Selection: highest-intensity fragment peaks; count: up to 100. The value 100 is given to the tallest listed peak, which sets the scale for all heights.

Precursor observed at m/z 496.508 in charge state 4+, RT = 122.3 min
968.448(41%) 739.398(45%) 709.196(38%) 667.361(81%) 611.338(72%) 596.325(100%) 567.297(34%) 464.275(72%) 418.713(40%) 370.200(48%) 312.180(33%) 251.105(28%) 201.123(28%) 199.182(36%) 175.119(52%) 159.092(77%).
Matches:
#1 RHGIFQLYDWAGNLHR (90%)
Calculated mass: 1982.0023 Da | Explained intensity: 75% | Bonds covered: 7 of 15 | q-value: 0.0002 | From protein: ATPase dynein-related AAA domain-containing protein (aq_2011, O67811) | Taxon: Aquifex aeolicus | Precursor neutral mass: 1982.003 Da | Order not shown by the fragments: R1-I4, L7-W10, G12-L14
Peak identities: 159.092 -> W immonium, 175.119 -> y1, 312.180 -> y2, 370.200 -> b6++, 418.713 -> y7-NH3++, 464.275 -> b4, 596.325 -> y5, 611.338 -> b5, 667.361 -> y6, 739.398 -> b6

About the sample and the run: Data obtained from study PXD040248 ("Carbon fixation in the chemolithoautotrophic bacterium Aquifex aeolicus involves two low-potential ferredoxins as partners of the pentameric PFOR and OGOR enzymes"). The sample comes from Aquifex aeolicus. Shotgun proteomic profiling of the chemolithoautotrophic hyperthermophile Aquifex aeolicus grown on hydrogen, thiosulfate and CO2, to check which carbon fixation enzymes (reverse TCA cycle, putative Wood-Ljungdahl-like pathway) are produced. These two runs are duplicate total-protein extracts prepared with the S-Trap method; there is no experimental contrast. Sample conditions: strain: VF5; material: cells; medium: SME mineral medium with H2/CO2 and thiosulfate; time: late exponential phase; extract: soluble fraction. Protein digestion was performed with trypsin. Instrument used: Q Exactive. Fragmentation used: HCD.